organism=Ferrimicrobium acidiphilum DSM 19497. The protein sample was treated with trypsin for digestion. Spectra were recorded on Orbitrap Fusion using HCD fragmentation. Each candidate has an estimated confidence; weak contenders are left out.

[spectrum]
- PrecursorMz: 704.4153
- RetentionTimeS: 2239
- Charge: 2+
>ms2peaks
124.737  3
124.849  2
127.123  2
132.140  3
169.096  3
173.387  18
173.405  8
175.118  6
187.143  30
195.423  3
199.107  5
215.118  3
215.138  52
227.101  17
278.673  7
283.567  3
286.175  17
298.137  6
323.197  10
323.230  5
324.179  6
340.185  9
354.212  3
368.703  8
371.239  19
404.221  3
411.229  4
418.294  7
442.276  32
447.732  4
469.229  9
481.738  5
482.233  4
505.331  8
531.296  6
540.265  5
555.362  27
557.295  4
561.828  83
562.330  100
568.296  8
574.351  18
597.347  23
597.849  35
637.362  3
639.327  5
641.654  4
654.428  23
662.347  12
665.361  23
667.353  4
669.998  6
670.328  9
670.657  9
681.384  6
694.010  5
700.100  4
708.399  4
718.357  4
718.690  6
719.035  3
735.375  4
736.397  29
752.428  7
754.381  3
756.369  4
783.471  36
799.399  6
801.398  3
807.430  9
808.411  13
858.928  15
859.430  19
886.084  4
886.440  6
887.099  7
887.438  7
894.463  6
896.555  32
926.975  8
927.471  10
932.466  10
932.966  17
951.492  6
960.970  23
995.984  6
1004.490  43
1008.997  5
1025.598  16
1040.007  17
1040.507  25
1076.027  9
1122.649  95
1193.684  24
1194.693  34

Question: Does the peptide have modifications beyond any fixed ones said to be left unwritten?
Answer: No, none.

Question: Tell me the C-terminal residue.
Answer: Arginine, written R.

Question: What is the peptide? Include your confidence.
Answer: TLAPELEVLAPVR 99%

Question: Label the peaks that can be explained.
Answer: internal AP at 169.096, y1 at 175.118, a2 at 187.143, internal PE-CO at 199.107, b2 at 215.138, internal PE at 227.101, b3 at 286.175, internal APE at 298.137, internal PEL at 340.185, y3-NH3 at 354.212, y3 at 371.239, y4 at 442.276, internal PELE at 469.229, y5 at 555.362, y10 2+ at 561.828, y10 2+ 13C at 562.330, internal PELEV at 568.296, y11 2+ at 597.347, y6 at 654.428, internal PELEVL at 681.384, y7 at 783.471, y8 at 896.555, y9 at 1025.598, y10 at 1122.649, y11 at 1193.684, y11 13C at 1194.693

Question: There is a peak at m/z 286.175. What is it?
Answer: mz=286.175; ion=b3; description=the first 3 residues (TLA), charge 1+